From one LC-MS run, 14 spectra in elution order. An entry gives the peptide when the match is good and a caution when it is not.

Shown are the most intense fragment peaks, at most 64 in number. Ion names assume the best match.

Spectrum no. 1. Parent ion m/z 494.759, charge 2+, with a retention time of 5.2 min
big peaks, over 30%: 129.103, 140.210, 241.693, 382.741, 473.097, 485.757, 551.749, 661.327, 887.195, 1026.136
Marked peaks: y5 (661.327), prec-H2O 2+ (485.757)
Assignment: KQAEDELR 0.45; or anything else 0.55

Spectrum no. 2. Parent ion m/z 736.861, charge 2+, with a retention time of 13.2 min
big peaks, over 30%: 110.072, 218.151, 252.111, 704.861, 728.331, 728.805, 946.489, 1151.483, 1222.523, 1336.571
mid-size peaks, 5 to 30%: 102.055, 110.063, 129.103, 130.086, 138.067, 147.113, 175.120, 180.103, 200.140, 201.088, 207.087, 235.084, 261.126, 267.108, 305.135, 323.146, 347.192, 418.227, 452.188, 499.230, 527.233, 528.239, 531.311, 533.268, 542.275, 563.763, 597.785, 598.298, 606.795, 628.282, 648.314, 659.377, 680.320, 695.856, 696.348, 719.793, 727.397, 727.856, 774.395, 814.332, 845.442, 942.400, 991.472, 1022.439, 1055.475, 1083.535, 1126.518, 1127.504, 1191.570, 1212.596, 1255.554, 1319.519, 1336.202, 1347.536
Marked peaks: y1 (147.113), y2 (218.151), y3 (347.192), y4 (418.227), y5 (531.311), y7 (659.377), y8 (774.395), y9 (845.442), y10 (946.489), y11 (1083.535), y11 2+ (542.275), y12 (1212.596), y12 2+ (606.795), y13 2+ (680.320), b2 (261.126), b4 (527.233), b5 (628.282), b7 (814.332), b9 (942.400), b10 (1055.475), b10 2+ (528.239), b11 (1126.518), b11 2+ (563.763), b12 (1255.554), y1-H2O (129.103), y1-NH3 (130.086), y2-H2O (200.140), y11-H2O 2+ (533.268), y12-H2O 2+ (597.785), y13-CH4SO 2+ (648.314), b12-CH4SO (1191.570), a4 (499.230), prec-CH4SO 2+ (704.861), prec-H2O 2+ (727.856), prec-NH3 2+ (728.331), AE internal (201.088), EH internal (267.108), immonium E (102.055), immonium H (110.072)
Assignment: IM[Oxidation]EHTADGALAEAK 0.99
Chemical formula: C61H101N17O23S
Bond coverage: 12 of 13

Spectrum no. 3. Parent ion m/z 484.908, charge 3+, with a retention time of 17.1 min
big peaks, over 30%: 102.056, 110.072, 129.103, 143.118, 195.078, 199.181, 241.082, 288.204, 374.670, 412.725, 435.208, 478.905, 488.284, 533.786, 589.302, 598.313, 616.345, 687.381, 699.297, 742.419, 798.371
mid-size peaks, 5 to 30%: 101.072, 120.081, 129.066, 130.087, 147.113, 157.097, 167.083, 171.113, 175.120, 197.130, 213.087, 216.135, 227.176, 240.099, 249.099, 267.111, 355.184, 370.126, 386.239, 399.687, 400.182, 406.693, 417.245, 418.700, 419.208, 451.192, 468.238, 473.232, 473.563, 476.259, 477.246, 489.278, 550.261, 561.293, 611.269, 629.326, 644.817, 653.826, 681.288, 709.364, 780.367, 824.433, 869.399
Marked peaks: y1 (175.120), y2 (288.204), y3 (417.245), y4 (488.284), y5 (616.345), y6 (687.381), y7 (824.433), y7 2+ (412.725), y8 2+ (477.246), y9 2+ (533.786), y10 2+ (598.313), y8-H2O 2+ (468.238), y10-H2O 2+ (589.302), y11-H2O 2+ (653.826), b2-H2O (240.099), b2-NH3 (241.082), b3-NH3 (370.126), b5-H2O (611.269), b6-H2O 2+ (374.670), a1 (101.072), prec-H2O 3+ (478.905), EH-H2O internal (249.099), EH internal (267.111), AQAE internal (400.182), immonium E (102.056), immonium H (110.072)
Assignment: QEELEHAQAELR 0.99
Chemical formula: C60H97N19O23
Bond coverage: 10 of 11

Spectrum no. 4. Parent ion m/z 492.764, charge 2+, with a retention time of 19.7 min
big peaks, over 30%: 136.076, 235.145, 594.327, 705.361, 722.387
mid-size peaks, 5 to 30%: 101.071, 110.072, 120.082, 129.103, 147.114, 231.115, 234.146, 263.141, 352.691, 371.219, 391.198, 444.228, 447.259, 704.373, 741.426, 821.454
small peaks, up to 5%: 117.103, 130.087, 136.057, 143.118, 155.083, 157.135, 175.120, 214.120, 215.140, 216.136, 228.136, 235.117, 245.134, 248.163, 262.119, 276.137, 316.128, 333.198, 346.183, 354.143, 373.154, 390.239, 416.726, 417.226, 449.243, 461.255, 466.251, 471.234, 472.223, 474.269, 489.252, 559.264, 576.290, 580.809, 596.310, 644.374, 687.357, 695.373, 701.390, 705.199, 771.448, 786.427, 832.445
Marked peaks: y1 (147.114), y2 (234.146), y4 (390.239), y5 (447.259), y6 (594.327), y7 (722.387), y8 (821.454), b2 (263.141), b3 (391.198), y1-H2O (129.103), y1-NH3 (130.087), y2-H2O (216.136), y7-H2O (704.373), y7-NH3 (705.361), y7-H2O 2+ (352.691), a2 (235.145), GGV internal (214.120), VQ internal (228.136), FGG internal (262.119), QF internal (276.137), immonium Q (101.071), immonium F (120.082), immonium Y (136.076)
Assignment: YVQFGGVSK 0.99
Chemical formula: C46H69N11O13
Bond coverage: 7 of 8

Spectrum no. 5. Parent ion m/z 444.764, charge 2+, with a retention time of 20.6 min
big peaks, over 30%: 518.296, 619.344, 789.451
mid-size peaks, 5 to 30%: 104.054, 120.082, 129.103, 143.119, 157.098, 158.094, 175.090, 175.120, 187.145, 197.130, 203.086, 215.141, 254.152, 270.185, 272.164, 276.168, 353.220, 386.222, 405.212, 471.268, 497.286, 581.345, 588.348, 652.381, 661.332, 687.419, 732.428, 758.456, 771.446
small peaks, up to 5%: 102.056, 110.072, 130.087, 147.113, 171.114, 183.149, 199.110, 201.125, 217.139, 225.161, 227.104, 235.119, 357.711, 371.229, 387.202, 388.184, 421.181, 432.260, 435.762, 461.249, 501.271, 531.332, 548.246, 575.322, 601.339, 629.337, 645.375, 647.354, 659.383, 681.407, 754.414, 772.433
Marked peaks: y1 (175.120), y2 (276.168), y3 (405.212), y4 (518.296), y5 (619.344), y6 (732.428), y7 (789.451), b2 (157.098), b3 (270.185), b4 (371.229), y1-NH3 (158.094), y3-H2O (387.202), y3-NH3 (388.184), y4-NH3 (501.271), y5-H2O (601.339), y6-H2O 2+ (357.711), y7-H2O (771.446), y7-H2O 2+ (386.222), b4-H2O (353.220), a2 (129.103), prec-H2O 2+ (435.762), GL-CO internal (143.119), GL internal (171.114), LT-CO internal (187.145), LT-H2O internal (197.130), LT internal (215.141), GLT-H2O internal (254.152), GLT internal (272.164), immonium E (102.056)
Assignment: VGLTIETR 0.99
Chemical formula: C38H69N11O13
Bond coverage: 7 of 7

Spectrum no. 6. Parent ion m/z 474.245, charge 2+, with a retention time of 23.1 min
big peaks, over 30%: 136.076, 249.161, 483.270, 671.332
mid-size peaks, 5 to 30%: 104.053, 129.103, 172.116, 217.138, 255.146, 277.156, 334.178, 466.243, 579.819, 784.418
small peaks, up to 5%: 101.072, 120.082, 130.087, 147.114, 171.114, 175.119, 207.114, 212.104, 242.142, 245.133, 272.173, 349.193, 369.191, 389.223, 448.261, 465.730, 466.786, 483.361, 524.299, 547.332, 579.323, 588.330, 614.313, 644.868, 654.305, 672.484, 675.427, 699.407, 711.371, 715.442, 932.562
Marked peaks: y1 (175.119), y2 (272.173), y4 (483.270), y4 2+ (242.142), y5 (614.313), y6 (671.332), y7 (784.418), b2 (277.156), b3 (334.178), y2-NH3 (255.146), y3-NH3 (369.191), y4-NH3 (466.243), y6-NH3 (654.305), a2 (249.161), prec-NH3 2+ (465.730), LG internal (171.114), PN internal (212.104), immonium M (104.053), immonium Y (136.076)
Assignment: YLGMPNPR 0.99
Chemical formula: C42H66N12O11S
Bond coverage: 6 of 7
Further peaks fit a co-eluting peptide: MIQDSGLKVVAMK/3 at m/z 473.93, with y1 (147.114), b2 (245.133), y3 (349.193), y4 (448.261), y5 (547.332), y6 (675.427), y9 (932.562)

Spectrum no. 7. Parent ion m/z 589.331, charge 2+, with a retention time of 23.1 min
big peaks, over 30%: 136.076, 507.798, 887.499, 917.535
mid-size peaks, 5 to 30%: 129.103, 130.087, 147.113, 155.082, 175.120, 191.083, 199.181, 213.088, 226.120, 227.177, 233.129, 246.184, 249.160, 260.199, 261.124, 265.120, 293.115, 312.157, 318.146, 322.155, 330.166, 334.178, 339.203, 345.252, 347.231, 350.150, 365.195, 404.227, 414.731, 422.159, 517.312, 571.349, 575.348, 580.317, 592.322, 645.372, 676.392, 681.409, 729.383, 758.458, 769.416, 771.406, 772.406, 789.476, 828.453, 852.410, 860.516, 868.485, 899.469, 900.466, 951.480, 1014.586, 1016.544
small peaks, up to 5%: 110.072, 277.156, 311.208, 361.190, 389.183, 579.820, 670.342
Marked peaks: y1 (147.113), y2 (246.184), y3 (345.252), y5 (575.348), y6 (676.392), y7 (789.476), y8 (860.516), y9 (917.535), y10 (1014.586), y10 2+ (507.798), b2 (261.124), b3 (318.146), b4 (389.183), y1-H2O (129.103), y1-NH3 (130.087), a2 (233.129), a4 (361.190), PG internal (155.082), PGA internal (226.120), TEV-H2O internal (312.157), TEV internal (330.166), PGAL internal (339.203), immonium Y (136.076)
Assignment: YPGALTTEVVK 0.99
Chemical formula: C54H88N12O17
Bond coverage: 9 of 10
Further peaks fit a co-eluting peptide: YEELQITAGR/2 at m/z 590.31, with y1 (175.120), b2 (293.115), y4 (404.227), b3 (422.159), y5 (517.312), y6 (645.372), y7 (758.458), y8 (887.499), y9 (1016.544)

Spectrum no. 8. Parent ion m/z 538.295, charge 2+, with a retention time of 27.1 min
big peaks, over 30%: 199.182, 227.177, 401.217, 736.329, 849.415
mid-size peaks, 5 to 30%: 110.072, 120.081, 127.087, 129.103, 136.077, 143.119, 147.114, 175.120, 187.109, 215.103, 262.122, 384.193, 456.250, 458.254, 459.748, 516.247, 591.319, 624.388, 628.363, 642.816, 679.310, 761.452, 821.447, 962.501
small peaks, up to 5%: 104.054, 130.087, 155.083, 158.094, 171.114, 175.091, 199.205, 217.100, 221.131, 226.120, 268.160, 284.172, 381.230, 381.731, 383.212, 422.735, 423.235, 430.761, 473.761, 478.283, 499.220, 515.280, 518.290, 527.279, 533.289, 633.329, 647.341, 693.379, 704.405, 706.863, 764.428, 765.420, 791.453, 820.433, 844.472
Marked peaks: y1 (175.120), y3 (401.217), y4 (516.247), y5 (679.310), y6 (736.329), y7 (849.415), y8 (962.501), b2 (227.177), y1-NH3 (158.094), y3-NH3 (384.193), y4-NH3 (499.220), a2 (199.182), LG-CO internal (143.119), LG internal (171.114), immonium Y (136.077)
Assignment: ILLGYDPER 0.99
Chemical formula: C49H78N12O15
Bond coverage: 7 of 8

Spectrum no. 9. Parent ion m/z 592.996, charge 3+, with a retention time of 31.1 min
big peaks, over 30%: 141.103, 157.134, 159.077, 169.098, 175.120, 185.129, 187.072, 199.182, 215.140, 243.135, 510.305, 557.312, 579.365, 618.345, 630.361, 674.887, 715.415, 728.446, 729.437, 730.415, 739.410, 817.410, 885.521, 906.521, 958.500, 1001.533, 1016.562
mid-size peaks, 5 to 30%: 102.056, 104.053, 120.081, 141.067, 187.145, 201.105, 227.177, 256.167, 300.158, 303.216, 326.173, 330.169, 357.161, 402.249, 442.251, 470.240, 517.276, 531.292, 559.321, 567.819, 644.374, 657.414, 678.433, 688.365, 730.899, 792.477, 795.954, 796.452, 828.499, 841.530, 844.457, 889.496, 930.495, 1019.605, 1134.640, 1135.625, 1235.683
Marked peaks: y1 (175.120), y2 (303.216), y4 (579.365), y5 (678.433), y6 (792.477), y7 (906.521), y8 (1019.605), y8 2+ (510.305), y9 (1134.640), y9 2+ (567.819), y10 (1235.683), y10 2+ (618.345), y11 2+ (674.887), y12 2+ (739.410), y13 2+ (795.954), b2 (187.072), b3 (300.158), y7-NH3 (889.496), y12-NH3 2+ (730.899), a2 (159.077), ITD internal (330.169), immonium E (102.056), y13 2+ iso1 (796.452)
Assignment: GELEITDLNNVYLKR 0.90
Chemical formula: C78H129N21O26
Bond coverage: 12 of 14

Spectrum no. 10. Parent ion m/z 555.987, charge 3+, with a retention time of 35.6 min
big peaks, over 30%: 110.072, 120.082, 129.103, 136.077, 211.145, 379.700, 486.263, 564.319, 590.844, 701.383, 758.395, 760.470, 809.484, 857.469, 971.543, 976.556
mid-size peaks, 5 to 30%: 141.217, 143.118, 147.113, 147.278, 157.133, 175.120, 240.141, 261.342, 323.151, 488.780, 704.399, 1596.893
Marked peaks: y1 (175.120), y4 (564.319), y5 (701.383), y6 (758.395), y6 2+ (379.700), y7 (857.469), y10 2+ (590.844), b4 (486.263), b7 (809.484), b2-H2O (240.141), LP internal (211.145), immonium H (110.072), immonium F (120.082)
Assignment: KEDLPLLVGHFLER 0.90
Chemical formula: C77H124N20O21
Bond coverage: 6 of 13

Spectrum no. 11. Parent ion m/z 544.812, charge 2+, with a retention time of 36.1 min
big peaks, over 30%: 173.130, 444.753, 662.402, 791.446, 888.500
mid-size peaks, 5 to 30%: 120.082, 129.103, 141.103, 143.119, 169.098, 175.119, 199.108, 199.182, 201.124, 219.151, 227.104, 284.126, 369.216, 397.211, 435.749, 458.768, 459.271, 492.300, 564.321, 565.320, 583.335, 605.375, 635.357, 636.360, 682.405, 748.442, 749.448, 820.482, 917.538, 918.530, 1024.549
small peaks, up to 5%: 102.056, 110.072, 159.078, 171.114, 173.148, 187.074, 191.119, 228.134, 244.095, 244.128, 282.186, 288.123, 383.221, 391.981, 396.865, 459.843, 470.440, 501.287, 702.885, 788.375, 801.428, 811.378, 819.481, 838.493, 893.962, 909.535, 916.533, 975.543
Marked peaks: y1 (175.119), y4 (492.300), y5 (605.375), y6 (662.402), y7 (791.446), y8 (888.500), y8 2+ (444.753), b2 (201.124), y8-H2O 2+ (435.749), a2 (173.130), EG-CO internal (159.078), EG internal (187.074), PE-CO internal (199.108), PE internal (227.104), GLG internal (228.134), PEG internal (284.126), LPEG internal (397.211), immonium E (102.056), immonium F (120.082)
Assignment: SLPEGLGLFR 0.99
Chemical formula: C50H81N13O14
Bond coverage: 6 of 9
Further peaks fit a co-eluting peptide: VAPALAFLER/2 at m/z 543.82, with b2 (171.114), y4 (564.321), y5 (635.357), y6 (748.442), y7 (819.481), y8 (916.533)

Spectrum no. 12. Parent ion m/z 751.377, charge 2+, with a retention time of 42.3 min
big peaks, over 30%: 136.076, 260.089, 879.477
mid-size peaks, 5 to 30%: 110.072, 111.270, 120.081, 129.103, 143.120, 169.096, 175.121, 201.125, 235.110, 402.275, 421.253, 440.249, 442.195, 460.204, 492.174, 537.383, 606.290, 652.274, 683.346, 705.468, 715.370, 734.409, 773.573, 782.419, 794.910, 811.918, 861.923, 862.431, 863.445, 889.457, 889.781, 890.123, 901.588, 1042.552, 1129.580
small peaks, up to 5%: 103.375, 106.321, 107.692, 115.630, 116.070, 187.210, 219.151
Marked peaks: no assignments
Assignment: unidentified

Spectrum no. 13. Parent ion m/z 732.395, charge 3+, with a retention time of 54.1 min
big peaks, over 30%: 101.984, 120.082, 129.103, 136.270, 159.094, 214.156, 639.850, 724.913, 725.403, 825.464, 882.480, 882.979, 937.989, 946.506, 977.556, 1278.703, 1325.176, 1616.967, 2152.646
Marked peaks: y11 (1278.703), y11 2+ (639.850), y13 2+ (724.913), y16 2+ (882.480), y17 2+ (946.506), y17-NH3 2+ (937.989), immonium F (120.082), y16 2+ iso1 (882.979)
Assignment: FGVQDSLGLGLEMEKLFVGR 0.60; or anything else 0.40

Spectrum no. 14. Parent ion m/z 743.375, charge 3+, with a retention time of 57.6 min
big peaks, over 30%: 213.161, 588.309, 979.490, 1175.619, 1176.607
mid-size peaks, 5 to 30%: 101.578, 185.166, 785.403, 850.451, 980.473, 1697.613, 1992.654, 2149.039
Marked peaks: no assignments
Assignment: no reliable match

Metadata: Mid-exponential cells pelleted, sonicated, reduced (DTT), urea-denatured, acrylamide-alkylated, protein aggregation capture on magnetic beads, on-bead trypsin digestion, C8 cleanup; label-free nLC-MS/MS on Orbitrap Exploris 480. Sample details: material: cells; genotype: wild type; treatment: electron donor: methanol; dose: 20 mM; medium: sulfate basal medium with cobalt and vitamin B12; time: mid-exponential phase. Proteolysis: trypsin. Recorded with HCD fragmentation (instrument: Orbitrap Exploris 480).